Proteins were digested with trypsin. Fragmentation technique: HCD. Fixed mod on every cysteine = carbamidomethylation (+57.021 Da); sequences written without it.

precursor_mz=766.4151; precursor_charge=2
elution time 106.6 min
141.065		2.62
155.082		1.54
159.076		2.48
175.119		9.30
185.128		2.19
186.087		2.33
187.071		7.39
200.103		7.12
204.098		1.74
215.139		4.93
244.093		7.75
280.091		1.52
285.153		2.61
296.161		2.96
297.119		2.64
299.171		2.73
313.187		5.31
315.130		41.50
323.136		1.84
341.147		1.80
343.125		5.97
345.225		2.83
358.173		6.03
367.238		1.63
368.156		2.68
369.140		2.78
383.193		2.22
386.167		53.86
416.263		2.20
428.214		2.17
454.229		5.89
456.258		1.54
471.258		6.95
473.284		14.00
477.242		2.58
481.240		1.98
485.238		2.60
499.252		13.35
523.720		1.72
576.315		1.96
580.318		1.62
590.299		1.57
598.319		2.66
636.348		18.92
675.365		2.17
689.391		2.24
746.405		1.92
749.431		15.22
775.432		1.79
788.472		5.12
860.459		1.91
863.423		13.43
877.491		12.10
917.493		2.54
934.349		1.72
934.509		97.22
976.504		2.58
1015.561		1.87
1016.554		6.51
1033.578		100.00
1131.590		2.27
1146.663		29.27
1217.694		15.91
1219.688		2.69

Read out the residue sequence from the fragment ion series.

For precursor m/z 766.4151 and charge 2+: neutral mass 1530.816 Da.

y ions, from the C-terminus, starting at water plus a proton (19.018):
y1 175.119: +156.101 = R
y3 345.225: +170.106 = perhaps A + V, or G + L/I (order unknown)
y4 416.263: +71.038 = A
y5 473.284: +57.021 = G
y6 636.348: +163.064 = Y
y7 749.431: +113.083 = L/I
y8 877.491: +128.060 = Q
y9 934.509: +57.018 = G
y10 1033.578: +99.069 = V
y11 1146.663: +113.085 = L/I
y12 1217.694: +71.031 = A
The gap from the last y ion to the whole peptide (MH+) is 314.13, which corresponds to perhaps Q + W (order unknown)

Stepping through the b ions from the N-terminus, beginning from a proton (1.007):
b ion 187.071: +186.064 = perhaps W, or A + D, or E + G (order unknown)
b ion 315.130: +128.059 = Q
b ion 386.167: +71.037 = A
b ion 499.252: +113.085 = L/I
b ion 598.319: +99.067 = V

From these steps alone: [186.064]QALVGQLYGA[170.106]R. Any L could be I.

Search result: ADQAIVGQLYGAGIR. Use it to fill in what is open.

AD accounts for the 186.064 gap (calc. 186.064).
GI accounts for the 170.106 gap (calc. 170.106).
Peptide mass: 1530.815 Da (calculated).

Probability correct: 99%
Annotation: 1033.578 y10, 934.509 y9, 386.167 b4, 315.130 b3, 1146.663 y11, 636.348 y6, 1217.694 y12, 749.431 y7, 473.284 y5, 499.252 b5, 877.491 y8, 175.119 y1, 244.093 internal DQ, 187.071 b2, 200.103 internal QA, 471.258 a5, 1016.554 y10-17, 358.173 a4, 313.187 internal QAI, 345.225 y3, 369.140 b4-17, 299.171 internal GQL, 368.156 b4-18, 598.319 b6, 297.119 b3-18, 285.153 internal VGQ, 159.076 a2, 186.087 internal GQ, 416.263 y4, 185.128 internal AI, 428.214 internal DQAI, 481.240 b5-18, 860.459 y8-17, 456.258 y5-17